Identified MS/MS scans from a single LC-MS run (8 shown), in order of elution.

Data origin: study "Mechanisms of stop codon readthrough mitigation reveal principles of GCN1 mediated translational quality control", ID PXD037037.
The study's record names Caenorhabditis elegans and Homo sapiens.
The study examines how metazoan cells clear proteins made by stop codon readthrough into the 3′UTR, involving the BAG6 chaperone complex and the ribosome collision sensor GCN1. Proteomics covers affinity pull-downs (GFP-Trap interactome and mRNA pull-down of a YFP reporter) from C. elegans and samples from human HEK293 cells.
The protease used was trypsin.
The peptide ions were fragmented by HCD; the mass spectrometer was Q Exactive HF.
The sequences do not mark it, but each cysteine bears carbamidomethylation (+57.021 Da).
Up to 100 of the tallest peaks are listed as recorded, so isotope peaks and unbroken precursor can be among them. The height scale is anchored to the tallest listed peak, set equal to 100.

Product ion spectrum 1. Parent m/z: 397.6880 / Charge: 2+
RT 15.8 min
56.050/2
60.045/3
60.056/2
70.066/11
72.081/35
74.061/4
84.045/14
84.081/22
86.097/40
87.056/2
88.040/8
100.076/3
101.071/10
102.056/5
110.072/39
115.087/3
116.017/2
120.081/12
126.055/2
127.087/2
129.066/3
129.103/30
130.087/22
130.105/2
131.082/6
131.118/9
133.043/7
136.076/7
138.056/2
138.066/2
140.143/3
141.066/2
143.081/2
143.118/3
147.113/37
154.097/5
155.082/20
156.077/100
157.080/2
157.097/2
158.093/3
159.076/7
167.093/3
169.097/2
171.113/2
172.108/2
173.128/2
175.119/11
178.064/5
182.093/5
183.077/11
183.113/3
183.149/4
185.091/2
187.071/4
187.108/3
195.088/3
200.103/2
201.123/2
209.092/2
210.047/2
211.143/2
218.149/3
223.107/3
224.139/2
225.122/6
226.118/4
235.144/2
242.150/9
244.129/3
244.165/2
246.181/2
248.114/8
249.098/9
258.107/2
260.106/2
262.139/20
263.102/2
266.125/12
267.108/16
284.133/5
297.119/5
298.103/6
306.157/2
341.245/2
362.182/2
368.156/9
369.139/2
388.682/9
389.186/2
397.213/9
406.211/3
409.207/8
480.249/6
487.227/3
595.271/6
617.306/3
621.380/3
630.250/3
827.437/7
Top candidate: QADAFDK
Confidence in the match: firm
Next best: n/a
Assignments: imm. Q-NH3 = 84.05 | imm. K-NH3 = 84.08 | imm. D = 88.04 | a1 = 101.07 | imm. F = 120.08 | y1-H2O = 129.10 | y1-NH3 = 130.09 | y1-H2O M+1 = 130.11 | y1 = 147.11 | a2 = 172.11 | b2-H2O = 182.09 | b2-NH3 = 183.08 | b2 = 200.10 | y2-H2O = 244.13 | int. ADA = 258.11 | y2 = 262.14 | b3-H2O = 297.12 | b3-NH3 = 298.10 | b4-H2O = 368.16 | b4-NH3 = 369.14 | parent-H2O 2+ = 388.68 | parent-H2O 2+ M+1 = 389.19 | y3 = 409.21 | y4 = 480.25 | y5 = 595.27 | b6-H2O = 630.25

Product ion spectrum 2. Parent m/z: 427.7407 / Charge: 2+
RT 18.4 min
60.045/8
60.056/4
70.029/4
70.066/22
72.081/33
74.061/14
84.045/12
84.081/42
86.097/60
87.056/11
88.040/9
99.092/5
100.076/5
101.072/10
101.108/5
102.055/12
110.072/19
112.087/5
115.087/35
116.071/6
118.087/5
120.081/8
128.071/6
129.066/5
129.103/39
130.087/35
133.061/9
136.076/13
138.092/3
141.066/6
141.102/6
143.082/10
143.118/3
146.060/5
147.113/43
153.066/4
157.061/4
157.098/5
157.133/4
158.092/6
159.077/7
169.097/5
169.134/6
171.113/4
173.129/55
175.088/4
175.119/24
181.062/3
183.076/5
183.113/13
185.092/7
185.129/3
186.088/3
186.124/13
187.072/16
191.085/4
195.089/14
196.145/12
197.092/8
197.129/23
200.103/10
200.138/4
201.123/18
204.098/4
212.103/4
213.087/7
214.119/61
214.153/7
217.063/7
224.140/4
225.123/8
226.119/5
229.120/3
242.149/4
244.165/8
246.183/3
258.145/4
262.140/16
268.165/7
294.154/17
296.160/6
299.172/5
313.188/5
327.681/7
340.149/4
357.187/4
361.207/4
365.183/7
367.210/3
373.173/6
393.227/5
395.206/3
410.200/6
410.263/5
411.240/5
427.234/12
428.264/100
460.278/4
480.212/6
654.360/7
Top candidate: SLGHVVDK
Confidence in the match: firm
Next best: n/a
Assignments: a1 = 60.05 | imm. V = 72.08 | imm. K-NH3 = 84.08 | imm. L/I = 86.10 | imm. D = 88.04 | imm. K = 101.11 | imm. H = 110.07 | y1-H2O = 129.10 | y1-NH3 = 130.09 | y1 = 147.11 | a2 = 173.13 | b2-H2O = 183.11 | b2 = 201.12 | b3 = 258.15 | y2 = 262.14 | int. GHV = 294.15 | y5 2+ = 299.17 | y6 2+ = 327.68 | y3 = 361.21 | a4 = 367.21 | int. GHVV = 393.23 | b4 = 395.21 | y4 = 460.28 | y6 = 654.36

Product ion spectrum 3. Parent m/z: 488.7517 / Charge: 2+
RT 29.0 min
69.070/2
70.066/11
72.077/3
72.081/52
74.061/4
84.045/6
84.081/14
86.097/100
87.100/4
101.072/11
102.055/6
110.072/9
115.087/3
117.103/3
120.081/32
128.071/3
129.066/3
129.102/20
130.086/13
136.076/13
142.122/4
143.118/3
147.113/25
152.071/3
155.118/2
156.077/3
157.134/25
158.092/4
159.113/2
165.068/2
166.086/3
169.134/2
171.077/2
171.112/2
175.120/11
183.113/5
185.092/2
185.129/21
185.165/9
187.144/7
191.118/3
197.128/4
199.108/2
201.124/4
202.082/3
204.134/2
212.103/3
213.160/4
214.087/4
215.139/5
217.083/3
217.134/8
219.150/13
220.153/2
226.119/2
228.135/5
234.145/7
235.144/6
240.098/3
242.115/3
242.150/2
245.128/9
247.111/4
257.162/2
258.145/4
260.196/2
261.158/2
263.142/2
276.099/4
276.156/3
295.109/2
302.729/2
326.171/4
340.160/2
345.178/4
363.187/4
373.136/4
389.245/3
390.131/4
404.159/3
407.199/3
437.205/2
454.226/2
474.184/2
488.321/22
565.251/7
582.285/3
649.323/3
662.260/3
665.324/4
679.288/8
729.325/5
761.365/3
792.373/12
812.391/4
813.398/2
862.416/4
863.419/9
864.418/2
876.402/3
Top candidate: IALNSDESK
Confidence in the match: firm
Next best: n/a
Assignments: imm. E-H2O = 84.05 | imm. K-NH3 = 84.08 | imm. L/I = 86.10 | imm. L/I M+1 = 87.10 | imm. E = 102.06 | y1-H2O = 129.10 | y1-NH3 = 130.09 | y1 = 147.11 | a2 = 157.13 | b2 = 185.13 | y2 = 234.15 | y3-H2O = 345.18 | y3 = 363.19 | y5 = 565.25 | y6-NH3 = 662.26 | y6 = 679.29 | y7 = 792.37 | y8 = 863.42 | y8 M+1 = 864.42

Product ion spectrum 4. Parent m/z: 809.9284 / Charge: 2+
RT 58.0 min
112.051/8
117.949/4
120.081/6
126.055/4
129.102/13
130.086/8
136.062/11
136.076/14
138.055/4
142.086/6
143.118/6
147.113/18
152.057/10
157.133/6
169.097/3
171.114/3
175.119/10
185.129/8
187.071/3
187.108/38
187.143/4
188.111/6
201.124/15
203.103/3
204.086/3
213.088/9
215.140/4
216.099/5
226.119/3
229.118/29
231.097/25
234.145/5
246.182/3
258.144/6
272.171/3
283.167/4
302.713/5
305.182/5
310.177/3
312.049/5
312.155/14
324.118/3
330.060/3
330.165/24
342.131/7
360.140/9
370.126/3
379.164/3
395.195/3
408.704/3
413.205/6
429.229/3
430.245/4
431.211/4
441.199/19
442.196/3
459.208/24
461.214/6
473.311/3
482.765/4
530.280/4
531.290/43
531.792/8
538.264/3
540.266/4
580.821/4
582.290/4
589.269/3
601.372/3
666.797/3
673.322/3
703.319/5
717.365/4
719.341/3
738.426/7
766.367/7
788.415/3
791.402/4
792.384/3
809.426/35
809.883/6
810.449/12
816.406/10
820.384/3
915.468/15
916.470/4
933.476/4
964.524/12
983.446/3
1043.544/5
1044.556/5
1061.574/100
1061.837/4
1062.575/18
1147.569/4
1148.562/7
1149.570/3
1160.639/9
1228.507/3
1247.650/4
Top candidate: VETEVPPEHQNLVK
Confidence in the match: firm
Next best: n/a
Assignments: y1-H2O = 129.10 | y1-NH3 = 130.09 | y1 = 147.11 | a2 = 201.12 | int. ET-CO = 203.10 | int. ET-H2O = 213.09 | b2 = 229.12 | int. ET = 231.10 | y2 = 246.18 | b3-H2O = 312.16 | b3 = 330.17 | int. ETE-H2O = 342.13 | int. ETE = 360.14 | a4 = 431.21 | b4-H2O = 441.20 | b4 = 459.21 | int. PPEH = 461.21 | y4 = 473.31 | y8 2+ = 482.77 | y9 2+ = 531.29 | y9 2+ M+1 = 531.79 | b5-H2O = 540.27 | y10 2+ = 580.82 | int. PPEHQ = 589.27 | y5 = 601.37 | int. PPEHQN = 703.32 | y6 = 738.43 | y8 = 964.52 | y9-NH3 = 1044.56 | y9 = 1061.57 | y9 M+1 = 1062.58 | y10 = 1160.64

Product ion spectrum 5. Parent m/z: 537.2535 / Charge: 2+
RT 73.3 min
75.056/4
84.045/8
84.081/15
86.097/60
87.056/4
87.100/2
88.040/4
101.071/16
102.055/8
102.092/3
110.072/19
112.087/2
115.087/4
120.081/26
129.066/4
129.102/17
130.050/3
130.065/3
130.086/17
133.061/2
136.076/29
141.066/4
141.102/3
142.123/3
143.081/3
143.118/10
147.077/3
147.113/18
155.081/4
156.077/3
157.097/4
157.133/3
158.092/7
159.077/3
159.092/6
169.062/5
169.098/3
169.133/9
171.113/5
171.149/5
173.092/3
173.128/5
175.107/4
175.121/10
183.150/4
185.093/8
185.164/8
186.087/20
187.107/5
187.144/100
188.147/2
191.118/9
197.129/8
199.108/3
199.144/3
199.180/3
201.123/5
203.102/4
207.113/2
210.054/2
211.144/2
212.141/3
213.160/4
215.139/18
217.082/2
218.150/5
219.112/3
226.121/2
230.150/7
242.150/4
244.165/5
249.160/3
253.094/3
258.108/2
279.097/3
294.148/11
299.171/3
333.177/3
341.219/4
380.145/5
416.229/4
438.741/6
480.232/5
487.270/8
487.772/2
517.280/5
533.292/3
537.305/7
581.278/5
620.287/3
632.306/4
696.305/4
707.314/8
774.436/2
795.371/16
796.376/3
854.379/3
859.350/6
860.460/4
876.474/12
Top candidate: TLYDTWM(ox)K
Confidence in the match: firm
Next best: n/a
Assignments: imm. K-NH3 = 84.08 | imm. L/I = 86.10 | imm. L/I M+1 = 87.10 | imm. D = 88.04 | y1-H2O = 129.10 | y1-NH3 = 130.09 | imm. Y = 136.08 | y1 = 147.11 | imm. W = 159.09 | a2 = 187.14 | a2 M+1 = 188.15 | b2-H2O = 197.13 | b2 = 215.14 | y2-CH4SO = 230.15 | y2 = 294.15 | int. YDT = 380.15 | y3-CH4SO = 416.23 | y3 = 480.23 | y4-CH4SO = 517.28 | y4 = 581.28 | y5-CH4SO = 632.31 | y5 = 696.31 | y6-CH4SO = 795.37 | y6-CH4SO M+1 = 796.38

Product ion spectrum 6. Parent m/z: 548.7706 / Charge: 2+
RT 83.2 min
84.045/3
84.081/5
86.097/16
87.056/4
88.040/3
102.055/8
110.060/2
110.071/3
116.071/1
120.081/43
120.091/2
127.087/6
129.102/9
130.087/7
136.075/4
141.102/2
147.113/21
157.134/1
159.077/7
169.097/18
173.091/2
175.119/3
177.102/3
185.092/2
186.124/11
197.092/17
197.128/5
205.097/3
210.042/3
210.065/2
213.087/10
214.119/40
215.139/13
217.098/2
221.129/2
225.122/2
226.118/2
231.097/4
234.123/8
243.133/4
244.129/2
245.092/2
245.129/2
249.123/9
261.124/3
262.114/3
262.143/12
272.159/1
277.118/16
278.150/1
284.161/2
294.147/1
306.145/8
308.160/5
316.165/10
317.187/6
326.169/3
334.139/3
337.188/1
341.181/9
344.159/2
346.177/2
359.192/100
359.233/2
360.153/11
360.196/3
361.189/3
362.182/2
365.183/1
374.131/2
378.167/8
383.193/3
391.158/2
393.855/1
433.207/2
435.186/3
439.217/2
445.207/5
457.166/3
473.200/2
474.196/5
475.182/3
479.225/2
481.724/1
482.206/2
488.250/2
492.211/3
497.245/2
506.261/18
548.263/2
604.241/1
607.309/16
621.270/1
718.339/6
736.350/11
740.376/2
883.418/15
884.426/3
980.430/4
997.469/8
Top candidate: VNFETFPDK
Confidence in the match: firm
Next best: n/a
Assignments: imm. E-H2O = 84.05 | imm. K-NH3 = 84.08 | imm. N = 87.06 | imm. D = 88.04 | imm. E = 102.06 | imm. F = 120.08 | y1-H2O = 129.10 | y1-NH3 = 130.09 | y1 = 147.11 | int. PD-CO = 185.09 | a2 = 186.12 | b2-NH3 = 197.09 | int. PD = 213.09 | b2 = 214.12 | int. TF-CO = 221.13 | int. ET = 231.10 | y2-H2O = 244.13 | int. FP = 245.13 | int. TF = 249.12 | y2 = 262.14 | int. FE = 277.12 | y3-H2O = 341.18 | b3-NH3 = 344.16 | int. TFP = 346.18 | y3 = 359.19 | int. FPD = 360.15 | y3 M+1 = 360.20 | b3 = 361.19 | int. FET = 378.17 | int. NFE = 391.16 | y7-H2O 2+ = 433.21 | b4-NH3 = 473.20 | y4-H2O = 488.25 | int. NFET = 492.21 | y4 = 506.26 | y5 = 607.31 | y6-H2O = 718.34 | y6 = 736.35 | y7 = 883.42 | y7 M+1 = 884.43 | y8-NH3 = 980.43 | y8 = 997.47

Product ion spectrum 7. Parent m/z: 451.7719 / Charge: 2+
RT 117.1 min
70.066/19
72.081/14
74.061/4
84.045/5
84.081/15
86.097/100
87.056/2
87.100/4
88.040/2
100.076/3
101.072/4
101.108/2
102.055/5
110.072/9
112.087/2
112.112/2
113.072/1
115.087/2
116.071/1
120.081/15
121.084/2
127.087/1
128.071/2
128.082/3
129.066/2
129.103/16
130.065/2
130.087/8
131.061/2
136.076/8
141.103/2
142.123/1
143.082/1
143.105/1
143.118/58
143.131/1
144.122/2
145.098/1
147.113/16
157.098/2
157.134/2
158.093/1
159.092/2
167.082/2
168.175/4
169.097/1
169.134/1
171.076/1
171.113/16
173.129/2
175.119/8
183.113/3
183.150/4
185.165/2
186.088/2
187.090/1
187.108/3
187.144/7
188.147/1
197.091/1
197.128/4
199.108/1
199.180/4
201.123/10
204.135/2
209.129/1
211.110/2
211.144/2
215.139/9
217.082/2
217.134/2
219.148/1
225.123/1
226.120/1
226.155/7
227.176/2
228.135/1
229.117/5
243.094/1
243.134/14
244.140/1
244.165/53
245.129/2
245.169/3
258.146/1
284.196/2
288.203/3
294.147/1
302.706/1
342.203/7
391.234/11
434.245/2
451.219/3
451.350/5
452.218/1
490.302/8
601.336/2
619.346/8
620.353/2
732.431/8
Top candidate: GLLEVFPK
Confidence in the match: firm
Next best: n/a
Assignments: imm. P = 70.07 | imm. V = 72.08 | imm. E-H2O = 84.05 | imm. K-NH3 = 84.08 | imm. L/I = 86.10 | imm. L/I M+1 = 87.10 | imm. K = 101.11 | imm. E = 102.06 | imm. F = 120.08 | imm. F M+1 = 121.08 | y1-H2O = 129.10 | y1-NH3 = 130.09 | a2 = 143.12 | a2 M+1 = 144.12 | y1 = 147.11 | b2 = 171.11 | int. LL-CO = 199.18 | int. EV-CO = 201.12 | int. EV-H2O = 211.11 | int. LE-CO = 215.14 | int. FP-CO = 217.13 | int. LE-H2O = 225.12 | y2-H2O = 226.16 | int. LL = 227.18 | int. EV = 229.12 | int. LE = 243.13 | y2 = 244.17 | int. FP = 245.13 | y2 M+1 = 245.17 | b3 = 284.20 | int. LEV = 342.20 | y3 = 391.23 | y4 = 490.30 | y5-H2O = 601.34 | y5 = 619.35 | y5 M+1 = 620.35 | y6 = 732.43

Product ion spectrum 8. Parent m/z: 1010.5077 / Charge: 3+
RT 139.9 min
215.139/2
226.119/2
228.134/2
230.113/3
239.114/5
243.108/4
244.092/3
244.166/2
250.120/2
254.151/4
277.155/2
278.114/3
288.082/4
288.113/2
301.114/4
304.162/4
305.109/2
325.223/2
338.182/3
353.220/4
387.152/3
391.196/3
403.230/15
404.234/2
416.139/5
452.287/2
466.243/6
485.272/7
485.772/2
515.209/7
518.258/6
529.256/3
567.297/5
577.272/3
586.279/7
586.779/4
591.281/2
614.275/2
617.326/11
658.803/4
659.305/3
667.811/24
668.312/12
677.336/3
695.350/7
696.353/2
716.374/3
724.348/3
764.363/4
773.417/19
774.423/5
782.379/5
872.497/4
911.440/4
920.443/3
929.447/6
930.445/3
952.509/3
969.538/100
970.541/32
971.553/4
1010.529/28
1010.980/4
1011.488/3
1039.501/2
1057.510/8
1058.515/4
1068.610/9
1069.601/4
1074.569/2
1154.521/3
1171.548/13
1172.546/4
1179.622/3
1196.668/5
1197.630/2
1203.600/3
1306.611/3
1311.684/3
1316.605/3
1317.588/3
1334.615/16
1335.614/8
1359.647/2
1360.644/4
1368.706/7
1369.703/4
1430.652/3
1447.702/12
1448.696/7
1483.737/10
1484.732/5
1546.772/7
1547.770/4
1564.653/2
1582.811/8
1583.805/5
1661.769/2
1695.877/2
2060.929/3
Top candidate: HTVQTQSFQNYIVDGDQVPVGVVDVER
Confidence in the match: firm
Next best: n/a
Assignments: int. VQ = 228.13 | int. QT = 230.11 | b2 = 239.11 | int. QN = 243.11 | int. DQ = 244.09 | int. NY-CO = 250.12 | int. PVG = 254.15 | int. YI = 277.16 | int. NY = 278.11 | int. DGD = 288.08 | int. GDQ = 301.11 | y2 = 304.16 | b3 = 338.18 | int. VPVG = 353.22 | int. VDGD = 387.15 | int. NYI = 391.20 | y3 = 403.23 | y3 M+1 = 404.23 | int. DGDQ = 416.14 | int. PVGVV = 452.29 | b4 = 466.24 | y9 2+ = 485.27 | y9 2+ M+1 = 485.77 | y4 = 518.26 | b9 2+ = 529.26 | b5 = 567.30 | b10-H2O 2+ = 577.27 | b10 2+ = 586.28 | b10 2+ M+1 = 586.78 | y5 = 617.33 | b11-H2O 2+ = 658.80 | b11-H2O 2+ M+1 = 659.31 | b11 2+ = 667.81 | b11 2+ M+1 = 668.31 | b6-H2O = 677.34 | b6 = 695.35 | b6 M+1 = 696.35 | b12 2+ = 724.35 | b7-H2O = 764.36 | y7 = 773.42 | y7 M+1 = 774.42 | b7 = 782.38 | y8 = 872.50 | b8-H2O = 911.44 | b8 = 929.45 | b8 M+1 = 930.45 | y9-NH3 = 952.51 | y9 = 969.54 | y9 M+1 = 970.54 | y9 M+2 = 971.55 | b9-H2O = 1039.50 | b9 = 1057.51 | b9 M+1 = 1058.52 | y10 = 1068.61 | b10-NH3 = 1154.52 | b10 = 1171.55 | b10 M+1 = 1172.55 | y11-NH3 = 1179.62 | y11 = 1196.67 | a11 = 1306.61 | y12 = 1311.68 | b11-H2O = 1316.61 | b11-NH3 = 1317.59 | b11 = 1334.62 | b11 M+1 = 1335.61 | y13 = 1368.71 | y13 M+1 = 1369.70 | b12-NH3 = 1430.65 | b12 = 1447.70 | b12 M+1 = 1448.70 | y14 = 1483.74 | y14 M+1 = 1484.73 | b13 = 1546.77 | b13 M+1 = 1547.77 | y15 = 1582.81 | y15 M+1 = 1583.81 | y16 = 1695.88